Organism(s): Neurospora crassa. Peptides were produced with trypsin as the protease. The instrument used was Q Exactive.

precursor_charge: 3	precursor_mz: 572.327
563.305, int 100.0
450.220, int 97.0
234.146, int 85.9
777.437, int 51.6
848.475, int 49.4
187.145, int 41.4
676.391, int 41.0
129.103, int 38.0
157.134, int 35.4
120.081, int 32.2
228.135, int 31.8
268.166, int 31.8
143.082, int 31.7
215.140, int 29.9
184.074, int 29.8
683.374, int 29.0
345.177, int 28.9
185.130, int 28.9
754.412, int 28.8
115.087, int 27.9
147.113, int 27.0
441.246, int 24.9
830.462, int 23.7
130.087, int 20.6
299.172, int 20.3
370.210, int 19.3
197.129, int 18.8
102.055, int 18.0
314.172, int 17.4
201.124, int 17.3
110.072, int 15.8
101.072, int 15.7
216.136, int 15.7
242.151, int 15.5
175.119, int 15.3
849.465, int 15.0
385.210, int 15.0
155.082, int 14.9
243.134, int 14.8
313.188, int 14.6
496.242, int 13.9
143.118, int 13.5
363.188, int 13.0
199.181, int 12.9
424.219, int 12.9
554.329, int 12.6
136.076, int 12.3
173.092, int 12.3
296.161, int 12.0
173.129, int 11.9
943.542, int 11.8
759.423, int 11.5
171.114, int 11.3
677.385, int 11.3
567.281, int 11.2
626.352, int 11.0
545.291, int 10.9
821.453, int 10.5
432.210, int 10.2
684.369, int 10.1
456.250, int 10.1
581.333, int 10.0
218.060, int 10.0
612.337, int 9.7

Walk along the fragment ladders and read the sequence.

Neutral precursor mass: 1713.959 Da, from m/z 572.327 at charge 3+.

y series (read from the C-terminus; start 19.018, water plus a proton):
y1 147.113: +128.095 = K
y2 234.146: +87.033 = S
y3 363.188: +129.042 = E
y4 450.220: +87.032 = S
y5 563.305: +113.085 = L/I
y6 676.391: +113.086 = L/I
y7 777.437: +101.046 = T
y8 848.475: +71.038 = A
From the end of the y ladder to the whole peptide (MH+): 866.49 = a gap of unknown composition

Reading the b ions from the N-terminus, with a proton (1.007) as the start:
b2 143.082: +142.075 = perhaps A + A
b3 242.151: +99.069 = V
b4 370.210: +128.059 = Q
b5 441.246: +71.036 = A
b6 554.329: +113.083 = L/I
b7 683.374: +129.045 = E
b8 754.412: +71.038 = A

From b 754.412, y 848.475 and the neutral mass: 113.09 = L/I

Sequence with mass gaps: [gap 142.075]VQALEALATLLSESK. L stands for leucine or isoleucine, which have the same mass.

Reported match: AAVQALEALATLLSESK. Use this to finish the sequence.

142.075 Da is AA, whose residues add up to 142.074.
Calculated mass 1713.951 Da; observed 1713.959 Da.

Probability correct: 99%
Annotation:
mz,ion
563.305,y_5
450.220,y_4
234.146,y_2
777.437,y_7
848.475,y_8
187.145,TL-CO internal
676.391,y_6
129.103,y_1-H2O
157.134,AL-CO internal
228.135,VQ internal
143.082,b_2
215.140,TL internal
683.374,b_7
345.177,y_3-H2O
185.130,AL internal
754.412,b_8
115.087,a_2
147.113,y_1
441.246,b_5
830.462,y_8-H2O
130.087,y_1-NH3
299.172,AVQ internal
370.210,b_4
197.129,TL-H2O internal
102.055,immonium E
314.172,ALE internal
201.124,LS internal
101.072,immonium Q
216.136,y_2-H2O
242.151,b_3
385.210,ALEA internal
243.134,LE internal
313.188,QAL internal
143.118,AV-CO internal
363.188,y_3
424.219,b_5-NH3
554.329,b_6
173.092,y_3-H2O 2+
296.161,ALE-H2O internal
173.129,LS-CO internal
943.542,y_9-H2O
759.423,y_7-H2O
171.114,AV internal
545.291,y_5-H2O
432.210,y_4-H2O